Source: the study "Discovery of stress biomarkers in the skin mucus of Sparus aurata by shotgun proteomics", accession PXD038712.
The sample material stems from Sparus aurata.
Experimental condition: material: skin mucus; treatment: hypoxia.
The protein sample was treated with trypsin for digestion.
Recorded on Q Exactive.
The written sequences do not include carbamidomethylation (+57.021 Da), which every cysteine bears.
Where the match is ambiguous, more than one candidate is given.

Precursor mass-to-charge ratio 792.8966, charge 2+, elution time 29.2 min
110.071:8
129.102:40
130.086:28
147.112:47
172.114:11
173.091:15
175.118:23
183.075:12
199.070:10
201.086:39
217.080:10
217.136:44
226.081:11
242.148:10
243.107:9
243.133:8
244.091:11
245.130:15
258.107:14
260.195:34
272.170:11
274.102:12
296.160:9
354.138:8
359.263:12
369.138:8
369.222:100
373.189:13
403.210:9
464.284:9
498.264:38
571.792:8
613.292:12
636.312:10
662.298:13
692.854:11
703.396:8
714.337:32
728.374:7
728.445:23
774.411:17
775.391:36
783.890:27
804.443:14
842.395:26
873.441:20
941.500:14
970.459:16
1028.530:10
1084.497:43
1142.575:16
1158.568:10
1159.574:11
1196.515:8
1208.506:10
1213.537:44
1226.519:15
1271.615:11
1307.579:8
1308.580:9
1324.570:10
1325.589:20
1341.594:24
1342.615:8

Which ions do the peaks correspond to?
ion	m/z
imm(H)	110.071
y1-H2O+	129.102
y1-NH3+	130.086
y1+	147.112
a2+	173.091
b2-H2O+	183.075
b2+	201.086
y2+	260.195
b3-H2O+	296.160
y3+	359.263
y10++	571.792
y11++	636.312
y12++	692.854
y6+	703.396
y13++	728.374
parent-H2O++	783.890
y7+	804.443
y8+	941.500
y9+	1028.530
y10+	1142.575
b11-H2O+	1208.506
b11+	1226.519
y11+	1271.615
b12-H2O+	1307.579
b12-H2O+ isotope	1308.580
b12+	1325.589

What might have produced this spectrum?
EALENSHTNTEVLK (0.99)
Probable co-eluting peptide: MLQENQQTDEPPR (2+, m/z 793.37): y1+ 175.118, b2+ 245.130, y2+ 272.170, y3+ 369.222, b3+ 373.189, y4+ 498.264, y5+ 613.292, y6+ 714.337, y7+ 842.395, y8+ 970.459, y9+ 1084.497, y10+ 1213.537, y11+ 1341.594